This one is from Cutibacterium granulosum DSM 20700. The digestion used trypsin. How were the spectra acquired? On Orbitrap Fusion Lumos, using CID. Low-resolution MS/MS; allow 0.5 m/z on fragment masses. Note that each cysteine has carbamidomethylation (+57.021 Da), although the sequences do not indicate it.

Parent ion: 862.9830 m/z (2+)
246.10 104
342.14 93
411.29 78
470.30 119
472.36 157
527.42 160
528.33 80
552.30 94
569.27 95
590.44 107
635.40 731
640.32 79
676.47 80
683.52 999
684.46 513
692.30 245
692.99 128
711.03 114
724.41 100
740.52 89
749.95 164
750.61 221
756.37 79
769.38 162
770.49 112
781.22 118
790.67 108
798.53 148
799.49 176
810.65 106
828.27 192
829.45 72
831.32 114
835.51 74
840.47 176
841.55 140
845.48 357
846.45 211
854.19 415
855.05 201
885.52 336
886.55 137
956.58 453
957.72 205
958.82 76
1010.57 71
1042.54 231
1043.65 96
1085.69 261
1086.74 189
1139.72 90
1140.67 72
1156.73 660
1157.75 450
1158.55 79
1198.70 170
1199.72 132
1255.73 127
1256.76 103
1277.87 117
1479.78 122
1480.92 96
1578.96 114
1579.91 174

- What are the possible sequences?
  1. LLDQVAEASDRPLAVK	99%

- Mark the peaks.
  y2 (246.10), b3 (342.14), b4 (470.30), y5 (527.42), b5-NH3 (552.30), b5 (569.27), b6 (640.32), y6 (683.52), y6 isotope (684.46), b14²⁺ (740.52), y14²⁺ (749.95), b7 (769.38), y7 (798.53), b8 (840.47), parent-H2O²⁺ (854.19), y8 (885.52), y8 isotope (886.55), y9 (956.58), y9 isotope (957.72), b10 (1042.54), b10 isotope (1043.65), y10 (1085.69), y10 isotope (1086.74), y11-NH3 (1139.72), y11-NH3 isotope (1140.67), y11 (1156.73), y11 isotope (1157.75), b11 (1198.70), b11 isotope (1199.72), y12 (1255.73), y12 isotope (1256.76), b14 (1479.78), b14 isotope (1480.92), b15 (1578.96)

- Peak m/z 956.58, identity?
  The ion observed at m/z 956.58 is y9. It represents the last 9 residues (ASDRPLAVK), charge 1+.